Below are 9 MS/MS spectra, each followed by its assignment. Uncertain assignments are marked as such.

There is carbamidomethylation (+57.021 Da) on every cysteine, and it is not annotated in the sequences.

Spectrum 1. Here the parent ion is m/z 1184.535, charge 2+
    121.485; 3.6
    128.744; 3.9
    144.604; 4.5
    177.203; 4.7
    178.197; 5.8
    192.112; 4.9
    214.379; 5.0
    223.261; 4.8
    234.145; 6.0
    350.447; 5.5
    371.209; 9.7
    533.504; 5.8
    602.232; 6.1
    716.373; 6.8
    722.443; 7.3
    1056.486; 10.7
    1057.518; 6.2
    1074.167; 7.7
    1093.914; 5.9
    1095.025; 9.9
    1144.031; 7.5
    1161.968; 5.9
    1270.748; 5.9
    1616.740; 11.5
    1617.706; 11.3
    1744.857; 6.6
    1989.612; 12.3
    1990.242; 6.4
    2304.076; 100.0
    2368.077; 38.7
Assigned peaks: [(1616.740, "b14"), (371.209, "b3"), (716.373, "b6"), (234.145, "y2")]
Suggested sequence: DVRPFTPQDETSQDIEM(+15.99)ESK
Chance of being right: 60%
Lower-ranked matches: n/a
Neutral mass: 2367.055 Da

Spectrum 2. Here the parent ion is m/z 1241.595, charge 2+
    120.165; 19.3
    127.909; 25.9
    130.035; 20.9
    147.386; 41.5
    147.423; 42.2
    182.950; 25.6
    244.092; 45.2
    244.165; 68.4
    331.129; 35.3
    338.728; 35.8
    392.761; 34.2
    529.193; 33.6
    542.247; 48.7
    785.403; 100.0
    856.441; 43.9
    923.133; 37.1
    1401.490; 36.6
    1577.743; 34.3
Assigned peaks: [(785.403, "y7"), (244.165, "y2"), (542.247, "PDTID internal"), (244.092, "b2"), (856.441, "y8"), (529.193, "b5-18")]
Suggested sequence: NESSEIFVVCQGYIAPDTIDPK
Chance of being right: 60%
Lower-ranked matches: n/a
Neutral mass: 2481.175 Da

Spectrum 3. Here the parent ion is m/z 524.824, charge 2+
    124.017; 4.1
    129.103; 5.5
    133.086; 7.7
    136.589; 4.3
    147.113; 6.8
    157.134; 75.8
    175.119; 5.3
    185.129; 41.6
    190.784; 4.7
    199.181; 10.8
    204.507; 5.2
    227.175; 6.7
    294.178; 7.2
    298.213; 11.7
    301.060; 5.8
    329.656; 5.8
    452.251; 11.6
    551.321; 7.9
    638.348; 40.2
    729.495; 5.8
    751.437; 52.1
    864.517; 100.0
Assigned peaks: [(864.517, "y8"), (157.134, "a2"), (751.437, "y7"), (185.129, "b2"), (638.348, "y6"), (298.213, "b3"), (452.251, "y4"), (199.181, "IL-28 internal"), (551.321, "y5"), (294.178, "y2"), (147.113, "y1"), (227.175, "IL internal"), (129.103, "y1-18")]
Suggested sequence: AILLSVGTFK
Chance of being right: 99%
Lower-ranked matches: n/a
Bonds covered: 7 of 9 | Neutral mass: 1047.633 Da

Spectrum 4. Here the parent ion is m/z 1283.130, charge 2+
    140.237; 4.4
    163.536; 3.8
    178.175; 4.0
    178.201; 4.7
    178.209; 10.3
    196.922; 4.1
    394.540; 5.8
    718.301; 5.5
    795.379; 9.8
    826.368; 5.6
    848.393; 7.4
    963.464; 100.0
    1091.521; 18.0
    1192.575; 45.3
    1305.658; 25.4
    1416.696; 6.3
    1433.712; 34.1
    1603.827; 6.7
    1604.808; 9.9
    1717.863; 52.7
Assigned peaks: [(963.464, "y10"), (1717.863, "y17"), (1192.575, "y12"), (1433.712, "y14"), (1305.658, "y13"), (1091.521, "y11"), (795.379, "y8"), (848.393, "b7"), (1603.827, "y16"), (1416.696, "y14-17")]
Suggested sequence: MLDFNNINGLQLTQPATQGGYGGR
Chance of being right: 90%
Lower-ranked matches: n/a
Bonds covered: 8 of 23 | Neutral mass: 2564.245 Da

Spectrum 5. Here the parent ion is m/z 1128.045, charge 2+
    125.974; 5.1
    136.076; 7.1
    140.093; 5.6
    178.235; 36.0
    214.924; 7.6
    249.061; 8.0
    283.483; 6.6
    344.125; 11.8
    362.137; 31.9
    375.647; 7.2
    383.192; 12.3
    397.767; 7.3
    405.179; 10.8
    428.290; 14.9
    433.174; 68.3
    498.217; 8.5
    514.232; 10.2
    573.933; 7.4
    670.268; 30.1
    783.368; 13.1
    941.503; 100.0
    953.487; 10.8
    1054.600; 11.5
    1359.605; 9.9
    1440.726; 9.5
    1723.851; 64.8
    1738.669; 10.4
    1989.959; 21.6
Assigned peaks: [(941.503, "y9"), (433.174, "b4"), (1723.851, "y17"), (362.137, "b3"), (428.290, "y4"), (383.192, "VPAD internal"), (344.125, "b3-18"), (1054.600, "y10"), (405.179, "a4"), (514.232, "b5-18"), (1440.726, "y14"), (136.076, "imm. Y")]
Suggested sequence: (-17.03)-QSYAVPADVDGDIPNTNSPIAK
Chance of being right: 90%
Lower-ranked matches: n/a
Bonds covered: 7 of 21 | Neutral mass: 2254.075 Da

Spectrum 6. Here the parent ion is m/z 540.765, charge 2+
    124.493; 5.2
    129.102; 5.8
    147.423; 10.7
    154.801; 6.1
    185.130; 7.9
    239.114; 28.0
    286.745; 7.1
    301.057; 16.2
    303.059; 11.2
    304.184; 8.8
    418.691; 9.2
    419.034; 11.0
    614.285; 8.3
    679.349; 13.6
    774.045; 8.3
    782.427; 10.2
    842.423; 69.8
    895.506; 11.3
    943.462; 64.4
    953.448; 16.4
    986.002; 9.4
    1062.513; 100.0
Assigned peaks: [(842.423, "y7"), (943.462, "y8"), (239.114, "b2"), (679.349, "y6")]
Suggested sequence: HTYNYGLGR
Chance of being right: 90%
Lower-ranked matches: n/a
Bonds covered: 3 of 8 | Neutral mass: 1079.515 Da

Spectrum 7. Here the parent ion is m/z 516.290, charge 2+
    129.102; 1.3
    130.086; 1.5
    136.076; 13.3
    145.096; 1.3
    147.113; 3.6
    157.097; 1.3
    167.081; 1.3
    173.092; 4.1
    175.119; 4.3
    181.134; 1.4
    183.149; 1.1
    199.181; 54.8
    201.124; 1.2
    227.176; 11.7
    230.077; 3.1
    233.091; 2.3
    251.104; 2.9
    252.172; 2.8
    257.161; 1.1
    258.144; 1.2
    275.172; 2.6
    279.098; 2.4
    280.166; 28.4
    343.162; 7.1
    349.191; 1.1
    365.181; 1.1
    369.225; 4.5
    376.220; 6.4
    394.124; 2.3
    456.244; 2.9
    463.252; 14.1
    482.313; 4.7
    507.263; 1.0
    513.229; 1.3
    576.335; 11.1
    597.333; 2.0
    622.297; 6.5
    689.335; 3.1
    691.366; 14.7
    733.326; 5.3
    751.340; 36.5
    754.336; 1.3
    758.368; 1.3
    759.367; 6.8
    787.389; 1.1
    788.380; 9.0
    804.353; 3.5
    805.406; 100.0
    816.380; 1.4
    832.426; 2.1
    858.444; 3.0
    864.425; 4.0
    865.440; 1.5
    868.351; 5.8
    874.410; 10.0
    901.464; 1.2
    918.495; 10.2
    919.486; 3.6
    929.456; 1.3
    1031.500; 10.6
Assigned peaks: [(805.406, "y7"), (199.181, "a2"), (691.366, "y6"), (463.252, "y4"), (227.176, "b2"), (576.335, "y5"), (918.495, "y8"), (788.380, "y7-17"), (343.162, "IND internal"), (376.220, "y3"), (147.113, "y1"), (230.077, "ND internal"), (456.244, "b4"), (275.172, "y2"), (130.086, "y1-17"), (129.102, "y1-18"), (201.124, "IS internal"), (258.144, "y2-17"), (901.464, "y8-17"), (257.161, "y2-18"), (787.389, "y7-18")]
Suggested sequence: LINDISTQK
Chance of being right: 99%
Lower-ranked matches: n/a
Bonds covered: 8 of 8 | Neutral mass: 1030.565 Da

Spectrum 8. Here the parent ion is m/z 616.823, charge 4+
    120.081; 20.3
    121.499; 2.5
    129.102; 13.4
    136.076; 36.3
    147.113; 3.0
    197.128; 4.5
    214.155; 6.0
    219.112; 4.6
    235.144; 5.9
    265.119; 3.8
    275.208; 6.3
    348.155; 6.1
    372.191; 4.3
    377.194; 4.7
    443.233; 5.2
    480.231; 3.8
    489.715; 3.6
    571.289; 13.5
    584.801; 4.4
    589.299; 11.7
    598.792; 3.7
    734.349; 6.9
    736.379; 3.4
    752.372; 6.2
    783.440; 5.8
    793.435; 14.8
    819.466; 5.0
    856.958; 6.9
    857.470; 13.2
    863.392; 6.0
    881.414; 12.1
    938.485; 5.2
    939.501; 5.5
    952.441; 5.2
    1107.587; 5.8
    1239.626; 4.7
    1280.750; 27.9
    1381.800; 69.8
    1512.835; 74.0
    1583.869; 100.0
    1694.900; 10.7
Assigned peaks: [(1583.869, "b15"), (1512.835, "b14"), (136.076, "imm. Y"), (120.081, "imm. F"), (571.289, "y5"), (129.102, "y1-18"), (857.470, "b16-17^2"), (881.414, "y7"), (734.349, "y6"), (856.958, "b16-18^2"), (863.392, "y7-18"), (783.440, "b15-18^2"), (938.485, "b17-18^2"), (952.441, "y8"), (219.112, "FA internal"), (584.801, "y21^4"), (147.113, "y1")]
Suggested sequence: KFAKECGVLAIPPTAFYSAEHK
Chance of being right: 60%
Lower-ranked matches: n/a
Neutral mass: 2463.263 Da

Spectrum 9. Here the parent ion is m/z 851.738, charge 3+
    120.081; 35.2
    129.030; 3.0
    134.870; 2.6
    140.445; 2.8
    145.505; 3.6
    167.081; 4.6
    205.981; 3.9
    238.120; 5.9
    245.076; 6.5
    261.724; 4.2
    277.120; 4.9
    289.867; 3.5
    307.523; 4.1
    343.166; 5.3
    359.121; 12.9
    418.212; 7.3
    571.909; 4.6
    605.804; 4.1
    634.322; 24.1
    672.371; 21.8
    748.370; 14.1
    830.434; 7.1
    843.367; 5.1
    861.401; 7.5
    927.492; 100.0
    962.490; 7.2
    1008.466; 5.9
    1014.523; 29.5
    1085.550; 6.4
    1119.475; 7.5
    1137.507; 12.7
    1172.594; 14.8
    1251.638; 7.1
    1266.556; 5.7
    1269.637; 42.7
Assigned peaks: [(927.492, "y9"), (1269.637, "y13"), (120.081, "imm. F"), (1014.523, "y10"), (672.371, "y6"), (1172.594, "y12"), (1137.507, "b14"), (861.401, "b12"), (1119.475, "b14-18"), (1251.638, "y13-18"), (830.434, "y8"), (1085.550, "y11"), (1008.466, "b13"), (1266.556, "b15-18"), (843.367, "b12-18"), (277.120, "FE internal")]
Suggested sequence: AGSFGGGGGGGVFEFPSASPSAPAELSR
Chance of being right: 90%
Lower-ranked matches: n/a
Bonds covered: 10 of 27 | Neutral mass: 2552.192 Da

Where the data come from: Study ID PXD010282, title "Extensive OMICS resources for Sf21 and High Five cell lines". Organisms in this study: Spodoptera frugiperda and Trichoplusia ni. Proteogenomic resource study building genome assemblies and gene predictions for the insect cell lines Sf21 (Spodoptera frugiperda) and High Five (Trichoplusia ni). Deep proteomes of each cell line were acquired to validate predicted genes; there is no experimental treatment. Cleaved with trypsin. The software merged each recognised isotope cluster into one peak at charge 1.